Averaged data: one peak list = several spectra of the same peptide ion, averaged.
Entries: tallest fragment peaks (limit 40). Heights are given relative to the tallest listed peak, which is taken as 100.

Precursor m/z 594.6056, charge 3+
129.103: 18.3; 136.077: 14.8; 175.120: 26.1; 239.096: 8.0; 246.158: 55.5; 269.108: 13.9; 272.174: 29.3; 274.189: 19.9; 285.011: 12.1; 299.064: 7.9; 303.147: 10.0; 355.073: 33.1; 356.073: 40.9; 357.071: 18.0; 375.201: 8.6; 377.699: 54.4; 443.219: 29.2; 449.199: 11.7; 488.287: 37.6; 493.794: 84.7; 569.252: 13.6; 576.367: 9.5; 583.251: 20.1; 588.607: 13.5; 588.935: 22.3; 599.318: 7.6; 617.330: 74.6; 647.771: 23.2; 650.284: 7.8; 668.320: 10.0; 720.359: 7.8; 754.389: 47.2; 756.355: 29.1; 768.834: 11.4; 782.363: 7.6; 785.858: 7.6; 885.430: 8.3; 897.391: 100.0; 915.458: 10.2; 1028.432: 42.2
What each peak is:
136.08	imm Y
175.12	y_1+
246.16	y_2+
269.11	int. MH
303.15	b_2-NH3+
375.20	y_3+
377.70	y_6++
443.22	y_7++
449.20	b_7++
488.29	y_4+
583.25	b_9++
588.61	prec-H2O+++
588.94	prec-NH3+++
599.32	y_5-H2O+
617.33	y_5+
647.77	b_10++
668.32	b_5+
754.39	y_6+
768.83	b_12++
782.36	b_6+
885.43	y_7+
897.39	b_7+
1028.43	b_8+
Candidate sequences:
#1 YRYANNDMHELEAR: near certain
Modifications: none
Molecular formula: C75H112N24O25S
Calculated monoisotopic mass: 1780.7951 Da
Matched intensity: 64%

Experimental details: The sample under study is from Escherichia coli. Fragmentation by HCD.